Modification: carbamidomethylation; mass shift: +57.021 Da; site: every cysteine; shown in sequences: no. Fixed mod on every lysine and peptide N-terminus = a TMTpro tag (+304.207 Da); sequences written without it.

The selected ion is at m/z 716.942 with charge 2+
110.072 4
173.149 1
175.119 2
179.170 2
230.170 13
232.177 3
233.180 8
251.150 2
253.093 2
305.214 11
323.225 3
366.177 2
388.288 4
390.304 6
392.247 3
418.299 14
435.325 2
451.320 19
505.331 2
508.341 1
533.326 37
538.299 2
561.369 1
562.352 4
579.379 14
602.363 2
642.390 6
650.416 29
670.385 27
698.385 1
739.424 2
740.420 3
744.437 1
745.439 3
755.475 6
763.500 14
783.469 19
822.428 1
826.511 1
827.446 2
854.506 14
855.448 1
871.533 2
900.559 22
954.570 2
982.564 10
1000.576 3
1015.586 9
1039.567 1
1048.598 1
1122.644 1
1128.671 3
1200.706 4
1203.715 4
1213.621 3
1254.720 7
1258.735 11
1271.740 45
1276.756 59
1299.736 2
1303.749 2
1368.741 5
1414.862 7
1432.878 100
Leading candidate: LDHLAQK (0.99)
Elemental formula: C52[13C]14H111N13[15N]4O17
Matched intensity: 63%
Bonds covered: 6 of 6
From protein: Alpha-actinin-1 isoform X4 (ACTN1, A0A9F2QB36)
Protein positions: 392-398
Neutral mass: 1431.869 Da
Assigned peaks: 110.072 (Imm-H) | 251.150 (internal HL) | 253.093 (internal DH) | 305.214 (intact tag) | 366.177 (internal DHL) | 390.304 (a1) | 418.299 (b1) | 451.320 (y1) | 505.331 (a2) | 533.326 (b2) | 561.369 (y2-H2O) | 562.352 (y2-NH3) | 579.379 (y2) | 642.390 (a3) | 650.416 (y3) | 670.385 (b3) | 755.475 (a4) | 763.500 (y4) | 783.469 (b4) | 826.511 (a5) | 854.506 (b5) | 900.559 (y5) | 954.570 (a6) | 982.564 (b6) | 1015.586 (y6) | 1432.878 (prec)

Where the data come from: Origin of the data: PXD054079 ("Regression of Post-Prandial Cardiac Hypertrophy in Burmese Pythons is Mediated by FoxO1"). The analysed material came from Python bivittatus. Recorded for this sample: material: heart ventricle tissue; mixed: pooled feeding timepoints (TMT multiplex). Proteins were cut into peptides with trypsin. The mass spectrometer was Q Exactive HF-X. Fragment m/z values are singly charged equivalents where a charge could be assigned, and as recorded otherwise.